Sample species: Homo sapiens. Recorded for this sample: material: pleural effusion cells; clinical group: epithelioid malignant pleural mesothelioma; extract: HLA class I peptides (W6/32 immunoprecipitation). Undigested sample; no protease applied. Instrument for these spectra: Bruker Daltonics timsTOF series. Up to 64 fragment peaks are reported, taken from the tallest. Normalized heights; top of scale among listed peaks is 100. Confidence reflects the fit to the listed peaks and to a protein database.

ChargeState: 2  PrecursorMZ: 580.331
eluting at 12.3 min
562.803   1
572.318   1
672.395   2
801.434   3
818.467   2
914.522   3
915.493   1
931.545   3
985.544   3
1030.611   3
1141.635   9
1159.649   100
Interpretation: EVIEMVRKR 0.90
Modifications: none | Elemental formula: C49H90N16O14S | Monoisotopic mass: 1158.6543 Da | Share of listed intensity explained: 90% | Cleavages seen: 4 of 8 | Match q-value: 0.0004 | Species: Homo sapiens | Neutral mass: 1158.647 Da
Peak assignments:
818.467 → y6
931.545 → y7
1030.611 → y8
985.544 → b8
672.395 → y5-NH3
801.434 → y6-NH3
914.522 → y7-NH3
1159.649 → precursor